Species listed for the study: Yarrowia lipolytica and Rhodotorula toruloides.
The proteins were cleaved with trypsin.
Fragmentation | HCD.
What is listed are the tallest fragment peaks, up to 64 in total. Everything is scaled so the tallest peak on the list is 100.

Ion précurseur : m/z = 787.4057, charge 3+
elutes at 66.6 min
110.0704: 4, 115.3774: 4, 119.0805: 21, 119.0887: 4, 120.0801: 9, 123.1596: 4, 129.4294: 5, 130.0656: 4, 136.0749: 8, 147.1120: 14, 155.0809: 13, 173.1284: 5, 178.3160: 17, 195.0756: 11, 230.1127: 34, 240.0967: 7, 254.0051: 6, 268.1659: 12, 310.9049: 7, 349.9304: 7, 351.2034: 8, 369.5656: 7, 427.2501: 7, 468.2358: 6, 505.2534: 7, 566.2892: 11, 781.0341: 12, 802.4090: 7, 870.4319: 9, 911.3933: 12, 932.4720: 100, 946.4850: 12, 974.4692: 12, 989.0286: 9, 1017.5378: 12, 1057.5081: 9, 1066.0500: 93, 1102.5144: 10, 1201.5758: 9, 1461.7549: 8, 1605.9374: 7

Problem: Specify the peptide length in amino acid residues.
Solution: Length: 22 residues.

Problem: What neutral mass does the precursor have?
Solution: 2359.195 Da. Working: subtract the proton mass 1.00728 from the m/z, then multiply by 3.

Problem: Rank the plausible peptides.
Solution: TQPGLPPAHFLVQSGTYSQFGK, 99%

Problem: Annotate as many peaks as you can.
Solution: y_1 (147.1120), y_3 (351.2034), y_5 (566.2892), y_9 (974.4692), y_10 (1102.5144), y_11 (1201.5758), y_13 (1461.7549), y_17^2 (932.4720), y_18^2 (989.0286), y_19^2 (1017.5378), y_20^2 (1066.0500), b_2 (230.1127), internal PG (155.0809), internal PGL (268.1659), immonium H (110.0704), immonium F (120.0801), immonium Y (136.0749)